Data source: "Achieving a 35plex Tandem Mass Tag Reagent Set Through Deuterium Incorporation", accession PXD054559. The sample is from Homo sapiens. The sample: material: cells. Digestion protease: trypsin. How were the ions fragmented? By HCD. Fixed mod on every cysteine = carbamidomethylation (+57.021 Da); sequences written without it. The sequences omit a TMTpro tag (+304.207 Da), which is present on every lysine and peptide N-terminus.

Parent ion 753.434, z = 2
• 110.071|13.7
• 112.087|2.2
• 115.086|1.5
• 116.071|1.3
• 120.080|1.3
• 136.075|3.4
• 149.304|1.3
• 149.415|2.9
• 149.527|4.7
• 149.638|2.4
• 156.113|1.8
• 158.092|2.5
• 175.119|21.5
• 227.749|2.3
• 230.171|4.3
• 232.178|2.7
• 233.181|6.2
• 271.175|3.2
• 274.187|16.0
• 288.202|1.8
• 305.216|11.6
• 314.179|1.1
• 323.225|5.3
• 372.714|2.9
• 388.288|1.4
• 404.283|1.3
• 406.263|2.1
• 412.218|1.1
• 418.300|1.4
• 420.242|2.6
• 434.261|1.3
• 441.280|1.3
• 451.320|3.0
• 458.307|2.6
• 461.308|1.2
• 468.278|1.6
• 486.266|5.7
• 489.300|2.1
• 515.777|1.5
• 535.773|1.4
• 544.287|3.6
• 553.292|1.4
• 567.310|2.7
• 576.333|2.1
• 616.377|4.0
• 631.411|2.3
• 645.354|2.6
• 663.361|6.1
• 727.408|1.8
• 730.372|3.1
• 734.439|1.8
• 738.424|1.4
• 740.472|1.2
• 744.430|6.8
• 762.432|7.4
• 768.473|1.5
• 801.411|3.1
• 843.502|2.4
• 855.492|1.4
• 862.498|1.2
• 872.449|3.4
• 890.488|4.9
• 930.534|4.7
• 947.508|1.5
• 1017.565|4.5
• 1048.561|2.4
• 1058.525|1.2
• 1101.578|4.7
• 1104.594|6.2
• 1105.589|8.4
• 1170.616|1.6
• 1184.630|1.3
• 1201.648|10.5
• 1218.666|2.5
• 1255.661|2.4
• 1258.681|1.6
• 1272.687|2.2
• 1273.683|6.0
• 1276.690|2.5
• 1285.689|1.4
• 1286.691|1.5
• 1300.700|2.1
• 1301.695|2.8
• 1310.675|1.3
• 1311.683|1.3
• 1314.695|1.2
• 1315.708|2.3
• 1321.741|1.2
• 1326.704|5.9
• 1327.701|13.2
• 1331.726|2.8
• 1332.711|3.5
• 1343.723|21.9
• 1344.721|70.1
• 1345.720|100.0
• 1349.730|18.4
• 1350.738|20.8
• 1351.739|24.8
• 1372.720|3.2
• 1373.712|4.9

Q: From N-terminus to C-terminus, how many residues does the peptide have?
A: Peptide length = 12 residues.

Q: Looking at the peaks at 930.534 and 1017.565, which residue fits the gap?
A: A gap of 87.031 fits serine (S), residue mass 87.032.

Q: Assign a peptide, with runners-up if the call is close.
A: PSSSVQGTGLIR (very high)

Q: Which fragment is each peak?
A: 175.12 -> y1, 288.20 -> y2, 458.31 -> y4, 616.38 -> y6, 744.43 -> y7, 843.50 -> y8, 930.53 -> y9, 1017.57 -> y10, 1104.59 -> y11, 489.30 -> b2, 576.33 -> b3, 663.36 -> b4, 762.43 -> b5, 890.49 -> b6, 947.51 -> b7, 1048.56 -> b8, 1105.59 -> b9, 1218.67 -> b10, 158.09 -> y1-NH3, 271.18 -> y2-NH3, 441.28 -> y4-NH3, 727.41 -> y7-NH3, 544.29 -> y11-NH3(2+), 645.35 -> b4-H2O, 1201.65 -> b10-NH3, 461.31 -> a2, 734.44 -> a5, 862.50 -> a6, 112.09 -> imm(R-NH3), 305.22 -> whole tag

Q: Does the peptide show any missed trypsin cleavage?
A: None.

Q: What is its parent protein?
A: Rho GTPase-activating protein 12 (ARHGAP12, Q8IWW6), residues 119 to 130.

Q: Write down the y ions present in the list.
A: y1, y2, y4, y6, y7, y8, y9, y10 and y11.

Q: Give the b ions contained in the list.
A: b2, b3, b4, b5, b6, b7, b8, b9 and b10.